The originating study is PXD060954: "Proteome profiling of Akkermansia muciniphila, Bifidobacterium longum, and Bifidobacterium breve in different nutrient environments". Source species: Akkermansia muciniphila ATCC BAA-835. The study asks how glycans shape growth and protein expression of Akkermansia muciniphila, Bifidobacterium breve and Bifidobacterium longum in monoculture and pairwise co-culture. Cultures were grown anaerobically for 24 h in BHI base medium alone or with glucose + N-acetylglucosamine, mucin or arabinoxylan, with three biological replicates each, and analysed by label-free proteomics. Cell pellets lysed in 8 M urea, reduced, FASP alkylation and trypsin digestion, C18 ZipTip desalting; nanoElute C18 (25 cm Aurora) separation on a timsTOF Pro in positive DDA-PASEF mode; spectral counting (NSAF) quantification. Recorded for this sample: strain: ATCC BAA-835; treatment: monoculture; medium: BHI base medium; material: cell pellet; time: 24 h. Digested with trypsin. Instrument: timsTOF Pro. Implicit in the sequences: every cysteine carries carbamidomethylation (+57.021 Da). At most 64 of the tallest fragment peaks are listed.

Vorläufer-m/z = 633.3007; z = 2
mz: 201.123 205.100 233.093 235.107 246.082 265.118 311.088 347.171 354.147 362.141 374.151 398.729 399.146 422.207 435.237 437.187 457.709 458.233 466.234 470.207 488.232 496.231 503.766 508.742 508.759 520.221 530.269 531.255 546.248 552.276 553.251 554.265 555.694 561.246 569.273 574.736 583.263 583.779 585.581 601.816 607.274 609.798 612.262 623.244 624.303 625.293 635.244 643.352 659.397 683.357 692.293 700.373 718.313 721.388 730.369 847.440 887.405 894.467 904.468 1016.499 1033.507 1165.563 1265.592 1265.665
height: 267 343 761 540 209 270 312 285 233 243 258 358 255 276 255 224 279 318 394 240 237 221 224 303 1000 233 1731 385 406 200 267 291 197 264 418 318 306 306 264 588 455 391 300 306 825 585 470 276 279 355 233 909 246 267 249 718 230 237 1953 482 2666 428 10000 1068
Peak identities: 530.27 [y4] | 643.35 [y5 +I] | 700.37 [y6 +G] | 847.44 [y7 +F] | 904.47 [y8 +G] | 1033.51 [y9 +E] | 233.09 [b2 +TM] | 362.14 [b3 +E] | 623.24 [b6 +GFG] | 683.36 [y6-NH3] | 508.74 [y9-NH3++] | 718.31 [b7-H2O] | 205.10 [a2] | 624.30 [precursor-H2O++] | 1265.59 [precursor]
Likeliest peptide: TMEGFGIHT[Dehydrated]YK [tentative, 60%]
Measured neutral mass: 1264.587 Da